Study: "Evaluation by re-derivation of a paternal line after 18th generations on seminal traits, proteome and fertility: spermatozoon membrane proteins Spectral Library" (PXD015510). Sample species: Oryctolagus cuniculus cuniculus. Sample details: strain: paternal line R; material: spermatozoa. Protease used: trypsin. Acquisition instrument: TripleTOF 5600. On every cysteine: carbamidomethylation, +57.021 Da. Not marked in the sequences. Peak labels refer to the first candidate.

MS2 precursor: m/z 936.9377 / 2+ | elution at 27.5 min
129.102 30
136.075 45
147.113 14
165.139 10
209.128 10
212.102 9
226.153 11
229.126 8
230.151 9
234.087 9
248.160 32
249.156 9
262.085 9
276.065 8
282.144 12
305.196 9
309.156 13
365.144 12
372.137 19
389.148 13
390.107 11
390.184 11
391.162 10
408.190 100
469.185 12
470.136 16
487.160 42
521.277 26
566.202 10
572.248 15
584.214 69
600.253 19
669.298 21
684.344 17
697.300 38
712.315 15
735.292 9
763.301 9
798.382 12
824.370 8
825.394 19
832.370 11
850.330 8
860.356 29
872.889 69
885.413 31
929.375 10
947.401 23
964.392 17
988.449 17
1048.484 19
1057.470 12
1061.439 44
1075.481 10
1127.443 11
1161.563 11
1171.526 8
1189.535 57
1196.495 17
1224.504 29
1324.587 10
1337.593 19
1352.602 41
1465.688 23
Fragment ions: 147.113 y1; 248.160 y2; 408.190 y3; 521.277 y4; 684.344 y5; 798.382 y6; 885.413 y7; 1048.484 y8; 1161.563 y9; 824.370 y13 2+; 872.889 y14 2+; 226.153 b2; 712.315 b6; 825.394 b7; 988.449 b8; 1075.481 b9; 1189.535 b10; 1352.602 b11; 1465.688 b12; 129.102 y1-H2O; 230.151 y2-H2O; 390.184 y3-H2O; 391.162 y3-NH3; 209.128 b2-NH3; 305.196 b3-H2O; 1057.470 b9-H2O; 1171.526 b10-H2O; 212.102 int. PN; 262.085 int. CT; 276.065 int. CD; 309.156 int. PPN; 365.144 int. YSN; 372.137 int. PNC; 389.148 int. CDL; 390.107 int. NCD; 469.185 int. PPNC; 487.160 int. PNCD; 584.214 int. PPNCD; 697.300 int. PPNCDL; 136.075 immonium Y
Sequence: KPPNCDLYSNYICTK
Confidence in the match: 0.99
Theoretical neutral mass: 1871.8546 Da
Precursor mass error: +3.3 ppm
Share of listed intensity explained: 71%
Cleavages seen: 11 of 14
Protein match: Kazal-like domain-containing protein (U3KNW9)
Residues: 54-68
Species: Oryctolagus cuniculus
Measured neutral mass: 1871.861 Da
Order not shown by the fragments: P3-D6